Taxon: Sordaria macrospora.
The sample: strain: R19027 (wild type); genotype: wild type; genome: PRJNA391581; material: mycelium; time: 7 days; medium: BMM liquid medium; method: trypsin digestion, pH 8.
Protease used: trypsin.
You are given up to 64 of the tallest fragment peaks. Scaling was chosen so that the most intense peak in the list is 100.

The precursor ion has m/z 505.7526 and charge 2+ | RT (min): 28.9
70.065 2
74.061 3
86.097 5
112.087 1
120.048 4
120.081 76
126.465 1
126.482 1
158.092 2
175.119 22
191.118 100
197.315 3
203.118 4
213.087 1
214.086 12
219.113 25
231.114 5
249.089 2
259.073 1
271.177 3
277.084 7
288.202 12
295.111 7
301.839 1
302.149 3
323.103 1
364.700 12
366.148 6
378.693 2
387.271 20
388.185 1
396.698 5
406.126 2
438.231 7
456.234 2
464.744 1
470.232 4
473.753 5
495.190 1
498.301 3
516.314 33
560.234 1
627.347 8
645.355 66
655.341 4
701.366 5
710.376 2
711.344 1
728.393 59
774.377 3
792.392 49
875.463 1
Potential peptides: {"AFM(+15.99)EEVIR": 0.99}
Molecular formula: C44H71N11O14S | Error: +0.4 ppm | Bonds covered: 7 of 7 | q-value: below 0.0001 | Protein's organism: Sordaria macrospora | Residues the ladder does not order: none
Labelled peaks:
70.065 2 none
74.061 3 none
86.097 5 immonium L/I
112.087 1 immonium R-NH3
120.048 4 none
120.081 76 immonium F
126.465 1 none
126.482 1 none
158.092 2 y1-NH3
175.119 22 y1
191.118 100 a2
197.315 3 none
203.118 4 none
213.087 1 none
214.086 12 none
219.113 25 b2
231.114 5 none
249.089 2 internal-M(+15.99)E-CO
259.073 1 internal-M(+15.99)E-H2O
271.177 3 y2-NH3
277.084 7 internal-M(+15.99)E
288.202 12 y2
295.111 7 internal-FM(+15.99)
301.839 1 none
302.149 3 b3-CH4SO
323.103 1 none
364.700 12 y6-CH4SO++
366.148 6 b3
378.693 2 none
387.271 20 y3
388.185 1 y6-NH3++
396.698 5 y6++
406.126 2 internal-M(+15.99)EE
438.231 7 y7-CH4SO++
456.234 2 none
464.744 1 none
470.232 4 y7++
473.753 5 p-CH4SO++
495.190 1 b4
498.301 3 y4-H2O
516.314 33 y4
560.234 1 b5-CH4SO
627.347 8 y5-H2O
645.355 66 y5
655.341 4 none
701.366 5 none
710.376 2 none
711.344 1 none
728.393 59 y6-CH4SO
774.377 3 y6-H2O
792.392 49 y6
875.463 1 y7-CH4SO